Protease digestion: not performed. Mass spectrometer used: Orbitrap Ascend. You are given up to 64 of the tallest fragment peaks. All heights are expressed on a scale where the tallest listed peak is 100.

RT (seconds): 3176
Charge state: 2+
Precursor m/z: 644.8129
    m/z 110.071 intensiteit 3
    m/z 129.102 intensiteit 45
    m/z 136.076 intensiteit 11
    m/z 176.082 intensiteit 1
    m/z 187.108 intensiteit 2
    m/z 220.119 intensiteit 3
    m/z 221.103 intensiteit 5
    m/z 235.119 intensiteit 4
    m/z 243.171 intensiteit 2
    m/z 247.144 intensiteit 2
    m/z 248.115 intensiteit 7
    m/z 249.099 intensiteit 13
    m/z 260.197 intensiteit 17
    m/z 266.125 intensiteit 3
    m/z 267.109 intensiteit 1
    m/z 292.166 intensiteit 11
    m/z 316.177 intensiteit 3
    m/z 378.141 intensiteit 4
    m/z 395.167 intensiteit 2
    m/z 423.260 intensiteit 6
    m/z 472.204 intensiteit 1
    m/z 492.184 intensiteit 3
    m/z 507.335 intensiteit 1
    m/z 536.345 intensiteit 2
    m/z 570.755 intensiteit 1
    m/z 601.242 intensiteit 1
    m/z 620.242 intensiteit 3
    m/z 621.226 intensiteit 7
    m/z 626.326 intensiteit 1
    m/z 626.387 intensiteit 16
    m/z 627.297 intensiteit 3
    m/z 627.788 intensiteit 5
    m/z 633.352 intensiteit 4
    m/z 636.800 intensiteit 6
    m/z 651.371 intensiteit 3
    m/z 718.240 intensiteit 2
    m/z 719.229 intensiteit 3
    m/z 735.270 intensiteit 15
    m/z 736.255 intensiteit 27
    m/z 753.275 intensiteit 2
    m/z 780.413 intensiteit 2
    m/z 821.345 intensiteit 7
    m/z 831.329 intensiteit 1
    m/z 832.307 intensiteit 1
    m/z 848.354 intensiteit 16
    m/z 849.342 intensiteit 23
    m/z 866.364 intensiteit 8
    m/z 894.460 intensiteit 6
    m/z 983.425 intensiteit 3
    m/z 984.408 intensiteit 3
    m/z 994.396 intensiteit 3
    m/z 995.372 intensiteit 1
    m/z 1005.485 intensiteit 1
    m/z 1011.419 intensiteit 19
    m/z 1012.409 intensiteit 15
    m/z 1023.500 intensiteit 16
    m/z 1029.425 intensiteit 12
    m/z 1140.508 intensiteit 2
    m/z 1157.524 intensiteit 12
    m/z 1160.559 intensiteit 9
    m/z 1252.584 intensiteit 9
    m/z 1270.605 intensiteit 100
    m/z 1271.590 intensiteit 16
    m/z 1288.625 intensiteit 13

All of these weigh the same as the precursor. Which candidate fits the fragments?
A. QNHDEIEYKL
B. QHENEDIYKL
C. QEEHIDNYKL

(B)
Matched b and y ions stand at 6 for A, 14 for B and 6 for C.

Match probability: 99%
Matched peaks:
| m/z | ion |
|---|---|
| 260.197 | y2 |
| 423.260 | y3 |
| 536.345 | y4 |
| 651.371 | y5 |
| 780.413 | y6 |
| 894.460 | y7 |
| 1023.500 | y8 |
| 1160.559 | y9 |
| 266.125 | b2 |
| 395.167 | b3 |
| 753.275 | b6 |
| 866.364 | b7 |
| 1029.425 | b8 |
| 1157.524 | b9 |
| 243.171 | y2-NH3 |
| 1005.485 | y8-H2O |
| 248.115 | b2-H2O |
| 249.099 | b2-NH3 |
| 378.141 | b3-NH3 |
| 492.184 | b4-NH3 |
| 620.242 | b5-H2O |
| 621.226 | b5-NH3 |
| 735.270 | b6-H2O |
| 736.255 | b6-NH3 |
| 848.354 | b7-H2O |
| 849.342 | b7-NH3 |
| 1011.419 | b8-H2O |
| 1012.409 | b8-NH3 |
| 570.755 | b9-NH3++ |
| 1288.625 | parent |
| 267.109 | int(HE) |
| 292.166 | int(YK) |
| 472.204 | int(NEDI) |
| 110.071 | imm(H) |
| 136.076 | imm(Y) |